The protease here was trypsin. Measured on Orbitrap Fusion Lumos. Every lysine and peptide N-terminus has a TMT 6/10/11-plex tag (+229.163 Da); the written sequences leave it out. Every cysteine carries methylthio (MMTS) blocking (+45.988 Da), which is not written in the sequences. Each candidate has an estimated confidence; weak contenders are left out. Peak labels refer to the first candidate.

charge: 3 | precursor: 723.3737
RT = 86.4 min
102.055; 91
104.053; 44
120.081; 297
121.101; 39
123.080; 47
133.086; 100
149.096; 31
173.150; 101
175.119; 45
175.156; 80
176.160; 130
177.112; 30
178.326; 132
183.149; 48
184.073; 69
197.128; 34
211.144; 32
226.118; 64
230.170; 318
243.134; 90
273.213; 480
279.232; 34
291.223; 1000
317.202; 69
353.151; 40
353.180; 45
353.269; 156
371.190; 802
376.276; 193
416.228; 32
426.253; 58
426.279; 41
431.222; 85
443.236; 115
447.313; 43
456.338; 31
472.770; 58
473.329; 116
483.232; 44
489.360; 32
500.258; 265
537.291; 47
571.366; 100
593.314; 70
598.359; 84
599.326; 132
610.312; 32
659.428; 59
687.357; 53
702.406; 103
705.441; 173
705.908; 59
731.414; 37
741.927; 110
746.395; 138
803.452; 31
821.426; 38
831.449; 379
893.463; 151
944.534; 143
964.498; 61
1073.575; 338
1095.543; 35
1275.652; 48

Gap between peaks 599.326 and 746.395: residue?
The gap amounts to 147.069; the matching residue is phenylalanine (F) at residue mass 147.068.

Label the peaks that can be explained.
102.055 -> imm E; 104.053 -> imm M; 120.081 -> imm F; 175.119 -> y1; 230.170 -> tag ion; 443.236 -> y4; 456.338 -> b2; 483.232 -> y5-NH3; 500.258 -> y5; 571.366 -> b3; 599.326 -> y6; 702.406 -> b4; 746.395 -> y7; 803.452 -> a5; 831.449 -> b5; 893.463 -> y8; 944.534 -> b6; 964.498 -> y9; 1073.575 -> b7; 1095.543 -> y10; 1275.652 -> b9

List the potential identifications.
#1 LLDMELEMAFFVGPGNR - 0.99

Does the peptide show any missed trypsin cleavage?
No site was missed.

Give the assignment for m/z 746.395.
Peak at m/z 746.395, assigned y7: the last 7 residues (FVGPGNR), charge 1+.

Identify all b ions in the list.
b2, b3, b4, b5, b6, b7 and b9.

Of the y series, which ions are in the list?
y1, y4, y5, y6, y7, y8, y9 and y10.